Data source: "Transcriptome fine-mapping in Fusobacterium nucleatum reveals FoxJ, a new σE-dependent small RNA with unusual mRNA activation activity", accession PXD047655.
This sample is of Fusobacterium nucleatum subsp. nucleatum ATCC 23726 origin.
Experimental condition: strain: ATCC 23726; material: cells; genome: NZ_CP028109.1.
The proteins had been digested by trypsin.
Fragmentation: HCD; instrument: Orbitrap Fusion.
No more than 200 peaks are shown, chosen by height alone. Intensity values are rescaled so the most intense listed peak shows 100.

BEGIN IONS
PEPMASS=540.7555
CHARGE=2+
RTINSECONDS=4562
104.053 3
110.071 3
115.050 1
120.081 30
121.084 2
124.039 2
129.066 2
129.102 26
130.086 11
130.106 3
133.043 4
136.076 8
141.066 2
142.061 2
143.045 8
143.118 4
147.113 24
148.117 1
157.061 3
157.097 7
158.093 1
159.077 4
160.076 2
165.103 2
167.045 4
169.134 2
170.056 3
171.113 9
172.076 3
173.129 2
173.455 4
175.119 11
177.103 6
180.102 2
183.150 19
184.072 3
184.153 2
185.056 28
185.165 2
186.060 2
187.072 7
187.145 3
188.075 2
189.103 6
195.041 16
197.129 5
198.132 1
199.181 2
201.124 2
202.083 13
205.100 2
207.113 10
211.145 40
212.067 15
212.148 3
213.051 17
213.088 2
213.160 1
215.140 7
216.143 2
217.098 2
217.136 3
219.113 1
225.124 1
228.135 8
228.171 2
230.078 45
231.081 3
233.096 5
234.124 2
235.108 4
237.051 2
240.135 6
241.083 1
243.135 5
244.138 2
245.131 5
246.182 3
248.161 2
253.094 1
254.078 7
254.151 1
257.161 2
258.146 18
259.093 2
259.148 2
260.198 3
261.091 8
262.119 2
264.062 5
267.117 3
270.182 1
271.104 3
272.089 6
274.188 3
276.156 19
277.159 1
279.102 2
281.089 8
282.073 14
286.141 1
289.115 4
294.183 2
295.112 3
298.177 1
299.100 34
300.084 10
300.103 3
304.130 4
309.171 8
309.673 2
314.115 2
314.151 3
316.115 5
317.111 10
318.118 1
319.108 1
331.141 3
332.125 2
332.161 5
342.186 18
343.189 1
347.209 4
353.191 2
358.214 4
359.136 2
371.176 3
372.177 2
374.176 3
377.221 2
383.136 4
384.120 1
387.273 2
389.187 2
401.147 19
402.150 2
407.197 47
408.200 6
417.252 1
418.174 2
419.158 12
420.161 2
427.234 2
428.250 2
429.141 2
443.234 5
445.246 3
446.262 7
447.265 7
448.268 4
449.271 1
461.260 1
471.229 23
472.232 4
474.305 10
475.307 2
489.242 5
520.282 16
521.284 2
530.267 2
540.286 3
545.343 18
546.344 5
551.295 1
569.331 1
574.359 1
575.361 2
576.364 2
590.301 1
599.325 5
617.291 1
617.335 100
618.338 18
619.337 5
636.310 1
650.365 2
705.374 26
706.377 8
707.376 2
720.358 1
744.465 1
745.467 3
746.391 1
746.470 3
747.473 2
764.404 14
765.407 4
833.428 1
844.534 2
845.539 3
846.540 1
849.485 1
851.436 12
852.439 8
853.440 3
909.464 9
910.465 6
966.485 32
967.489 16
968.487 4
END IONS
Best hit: DNSFPLMEK
Confidence: 99%
Molecular formula: C47H73N11O16S | Monoisotopic mass: 1079.4957 Da | Share of listed intensity explained: 54% | Protein match: GTPase HflX (hflX, D5RDR1) | Residues: 498-506 | Protein's organism: Fusobacterium nucleatum
Peaks accounted for: 104.05 = imm M, 120.08 = imm F, 121.08 = imm F isotope, 129.10 = y1-H2O, 130.09 = y1-NH3, 130.11 = y1-H2O isotope, 147.11 = y1, 148.12 = y1 isotope, 183.15 = internal PL-CO, 184.15 = internal PL-CO isotope, 202.08 = a2, 207.11 = internal SF-CO, 211.15 = internal PL, 212.07 = b2-H2O, 212.15 = internal PL isotope, 213.05 = b2-NH3, 217.10 = internal SF-H2O, 217.14 = internal FP-CO, 230.08 = b2, 231.08 = b2 isotope, 233.10 = internal ME-CO, 235.11 = internal SF, 245.13 = internal FP, 258.15 = y2-H2O, 259.15 = y2-H2O isotope, 261.09 = internal ME, 276.16 = y2, 277.16 = y2 isotope, 289.12 = a3, 299.10 = b3-H2O, 300.08 = b3-NH3, 300.10 = b3-H2O isotope, 309.17 = y5 2+, 309.67 = y5 2+ isotope, 314.15 = internal SFP-H2O, 317.11 = b3, 318.12 = b3 isotope, 332.16 = internal SFP, 342.19 = internal PLM, 343.19 = internal PLM isotope, 358.21 = internal FPL, 374.18 = internal LME, 389.19 = y3-H2O, 407.20 = y3, 408.20 = y3 isotope, 445.25 = internal SFPL, 471.23 = internal PLME, 472.23 = internal PLME isotope, 520.28 = y4, 521.28 = y4 isotope, 599.33 = y5-H2O, 617.34 = y5, 618.34 = y5 isotope, 619.34 = y5 2nd isotope, 746.39 = y6-H2O, 764.40 = y6, 765.41 = y6 isotope, 833.43 = y7-H2O, 851.44 = y7
Likely also present: IGGFC[Carbamidomethyl]ASLVR, charge 2, m/z 540.29; its peaks: 171.11 = b2, 175.12 = y1, 228.14 = b3, 274.19 = y2, 387.27 = y3, 474.31 = y4, 545.34 = y5, 705.37 = y6, 852.44 = y7, 909.46 = y8, 966.49 = y9